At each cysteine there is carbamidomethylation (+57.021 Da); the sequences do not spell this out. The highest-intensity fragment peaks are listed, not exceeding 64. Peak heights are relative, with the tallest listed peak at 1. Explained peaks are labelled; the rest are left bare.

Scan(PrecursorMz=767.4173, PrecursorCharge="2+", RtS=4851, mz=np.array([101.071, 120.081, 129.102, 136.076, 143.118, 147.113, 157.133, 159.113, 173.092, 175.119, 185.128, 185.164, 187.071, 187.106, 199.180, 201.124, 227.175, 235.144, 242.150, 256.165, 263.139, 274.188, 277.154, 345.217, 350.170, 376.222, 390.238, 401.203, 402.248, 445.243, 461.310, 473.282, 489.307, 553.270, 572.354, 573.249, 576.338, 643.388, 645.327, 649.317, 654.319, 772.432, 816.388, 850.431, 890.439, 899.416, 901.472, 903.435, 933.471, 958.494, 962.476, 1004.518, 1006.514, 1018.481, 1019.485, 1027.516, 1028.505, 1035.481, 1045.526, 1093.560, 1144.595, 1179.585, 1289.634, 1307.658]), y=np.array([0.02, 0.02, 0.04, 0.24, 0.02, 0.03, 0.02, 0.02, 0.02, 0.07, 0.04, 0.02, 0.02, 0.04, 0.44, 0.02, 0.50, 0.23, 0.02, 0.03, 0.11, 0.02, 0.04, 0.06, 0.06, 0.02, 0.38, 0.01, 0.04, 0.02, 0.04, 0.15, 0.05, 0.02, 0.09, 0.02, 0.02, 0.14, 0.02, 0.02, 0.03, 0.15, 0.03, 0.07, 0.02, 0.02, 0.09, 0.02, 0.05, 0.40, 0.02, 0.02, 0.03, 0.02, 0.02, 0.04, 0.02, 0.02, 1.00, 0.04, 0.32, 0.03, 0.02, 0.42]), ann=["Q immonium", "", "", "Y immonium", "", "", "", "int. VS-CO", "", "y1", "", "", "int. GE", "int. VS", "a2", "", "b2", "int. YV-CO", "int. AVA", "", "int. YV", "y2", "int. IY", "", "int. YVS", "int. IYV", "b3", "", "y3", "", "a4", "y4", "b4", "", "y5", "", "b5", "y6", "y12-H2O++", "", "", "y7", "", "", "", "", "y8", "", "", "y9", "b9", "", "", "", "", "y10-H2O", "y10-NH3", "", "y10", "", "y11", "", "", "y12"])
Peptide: IIYVSGEEAVAQVR [99%]
Formula: C68H112N18O22
Monoisotopic mass: 1532.8199 Da
Error: +0.1 ppm
Bonds covered: 12 of 13
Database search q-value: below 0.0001
Precursor neutral mass: 1532.820 Da
Residues the ladder does not order: none

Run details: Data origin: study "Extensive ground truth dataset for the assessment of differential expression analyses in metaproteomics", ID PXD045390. The proteins had been digested by trypsin. Acquired on Orbitrap Exploris 480 with HCD.